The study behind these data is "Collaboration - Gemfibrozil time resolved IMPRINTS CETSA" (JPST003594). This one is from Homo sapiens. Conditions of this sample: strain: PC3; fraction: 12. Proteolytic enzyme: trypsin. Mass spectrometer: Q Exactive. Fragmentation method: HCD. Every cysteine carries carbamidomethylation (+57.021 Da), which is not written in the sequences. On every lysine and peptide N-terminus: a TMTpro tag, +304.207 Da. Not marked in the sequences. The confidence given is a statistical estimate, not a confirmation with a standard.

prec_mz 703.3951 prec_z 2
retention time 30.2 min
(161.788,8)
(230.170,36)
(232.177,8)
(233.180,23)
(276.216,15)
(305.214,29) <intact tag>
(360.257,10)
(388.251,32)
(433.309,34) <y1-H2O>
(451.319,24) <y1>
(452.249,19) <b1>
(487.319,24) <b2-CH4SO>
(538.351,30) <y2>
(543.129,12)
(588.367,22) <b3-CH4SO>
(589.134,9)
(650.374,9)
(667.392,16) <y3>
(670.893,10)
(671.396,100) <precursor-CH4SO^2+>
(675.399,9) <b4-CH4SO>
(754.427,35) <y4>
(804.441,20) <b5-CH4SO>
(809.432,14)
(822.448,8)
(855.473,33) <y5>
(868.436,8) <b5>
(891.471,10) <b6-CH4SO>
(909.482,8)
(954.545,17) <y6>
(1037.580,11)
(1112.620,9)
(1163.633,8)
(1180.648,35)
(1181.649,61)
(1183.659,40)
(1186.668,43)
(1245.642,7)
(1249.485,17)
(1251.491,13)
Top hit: M[+15.9949]VTSESK 0.99
Modifications: oxidation on M1 | Formula: C47[13C]14H106N10[15N]4O20S | Precursor error: -1.6 ppm | Source protein: Transferrin receptor protein 1 (TFRC, P02786) | Species: Homo sapiens | Observed mass: 1404.776 Da